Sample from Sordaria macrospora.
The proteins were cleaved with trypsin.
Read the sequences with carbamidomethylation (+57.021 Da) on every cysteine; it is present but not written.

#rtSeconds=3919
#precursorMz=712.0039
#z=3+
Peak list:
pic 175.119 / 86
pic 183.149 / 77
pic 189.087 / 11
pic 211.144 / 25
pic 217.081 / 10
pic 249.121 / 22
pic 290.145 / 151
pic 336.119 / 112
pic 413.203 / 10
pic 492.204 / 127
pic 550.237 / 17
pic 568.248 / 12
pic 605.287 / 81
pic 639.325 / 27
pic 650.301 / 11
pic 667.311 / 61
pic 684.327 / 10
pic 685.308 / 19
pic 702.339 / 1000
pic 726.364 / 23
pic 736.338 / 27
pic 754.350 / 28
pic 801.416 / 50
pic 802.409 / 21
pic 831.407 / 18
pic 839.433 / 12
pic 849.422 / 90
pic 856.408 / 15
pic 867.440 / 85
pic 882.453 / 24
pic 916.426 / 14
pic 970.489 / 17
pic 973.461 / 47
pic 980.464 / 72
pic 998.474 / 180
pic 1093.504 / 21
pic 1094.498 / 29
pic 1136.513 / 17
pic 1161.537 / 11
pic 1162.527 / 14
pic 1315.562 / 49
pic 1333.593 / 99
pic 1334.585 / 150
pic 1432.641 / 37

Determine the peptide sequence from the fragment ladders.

The precursor ion at m/z 712.0039 carries charge 3+, so its neutral mass is 2132.990 Da.

y series, C-terminal residue first, counted from water plus a proton (19.018):
y1 175.119: +156.101 = R
y2 290.145: +115.026 = D
y4 492.204: +202.059 = a gap consistent with A + M, or D + S
y5 605.287: +113.083 = L/I
y6 702.339: +97.052 = P
y7 801.416: +99.077 = V
y8 916.426: +115.010 = D
y9 973.461: +57.035 = G
y10 1136.513: +163.052 = Y
Final y -> MH+: 997.48 = an open gap

For the b series, read from the N-terminus and start from a proton (1.007):
b ion 568.248: +567.241 = an open gap
b ion 667.311: +99.063 = V
b ion 754.350: +87.039 = S
b ion 867.440: +113.090 = L/I
b ion 998.474: +131.034 = M
b ion 1161.537: +163.063 = Y
b ion 1333.593: +172.056 = a gap consistent with D + G

Combined: {567.241}VSLMYGDVPL{202.059}DR. These steps give only the mass of each gap. Mass does not tell L from I, so L stands for either.

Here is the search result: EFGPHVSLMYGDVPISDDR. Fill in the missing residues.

Gap 567.241 -> EFGPH (567.244)
Gap 202.059 -> SD (202.059)
The peptide's calculated mass is 2132.984 Da.

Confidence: 0.99
Fragment assignments: y1 175.119 | int. PI-CO 183.149 | int. PI 211.144 | a2 249.121 | y2 290.145 | int. YGD 336.119 | int. PISD 413.203 | y4 492.204 | b5-H2O 550.237 | b5 568.248 | y5 605.287 | a6 639.325 | b6 667.311 | y6-H2O 684.327 | y6-NH3 685.308 | y6 702.339 | b7-H2O 736.338 | b7 754.350 | y7 801.416 | b8-H2O 849.422 | b16-H2O^2 856.408 | b8 867.440 | y8 916.426 | y9 973.461 | b9-H2O 980.464 | b9 998.474 | y10 1136.513 | b10 1161.537 | b12-H2O 1315.562 | b12 1333.593 | b12 iso1 1334.585 | b13 1432.641